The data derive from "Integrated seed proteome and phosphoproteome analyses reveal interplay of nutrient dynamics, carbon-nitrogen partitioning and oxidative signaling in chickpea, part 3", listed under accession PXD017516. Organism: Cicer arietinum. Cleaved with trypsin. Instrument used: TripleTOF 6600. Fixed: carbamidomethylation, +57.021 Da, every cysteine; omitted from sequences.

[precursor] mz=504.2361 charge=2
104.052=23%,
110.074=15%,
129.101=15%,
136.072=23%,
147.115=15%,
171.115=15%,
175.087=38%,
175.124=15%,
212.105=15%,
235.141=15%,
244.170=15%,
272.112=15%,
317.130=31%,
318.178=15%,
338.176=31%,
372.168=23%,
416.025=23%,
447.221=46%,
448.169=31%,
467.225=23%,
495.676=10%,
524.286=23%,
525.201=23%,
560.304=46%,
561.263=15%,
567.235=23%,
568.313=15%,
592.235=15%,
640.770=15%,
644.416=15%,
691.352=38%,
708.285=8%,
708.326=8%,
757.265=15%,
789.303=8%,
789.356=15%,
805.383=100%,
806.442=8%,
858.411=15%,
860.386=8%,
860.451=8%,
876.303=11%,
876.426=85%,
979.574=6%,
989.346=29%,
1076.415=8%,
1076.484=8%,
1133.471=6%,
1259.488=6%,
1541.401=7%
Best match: MANMLEGGGK, very high
Modifications: none
Molecular formula: C40H70N12O14S2
Precursor error: +0.1 ppm
Bond coverage: 7 of 9
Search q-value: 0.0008
From protein: Uncharacterized protein LOC101513851 (LOC101513851, A0A1S3DYR8)
Organism: Cicer arietinum
Ion assignments:
- 805.38: y8+
- 876.43: y9+
- 447.22: y5+
- 560.30: y6+
- 175.09: a2+
- 691.35: y7+
- 317.13: b3+
- 448.17: b4+
- 104.05: imm M
- 147.12: y1+
- 318.18: y4+
- 561.26: b5+
- 858.41: y9-H2O+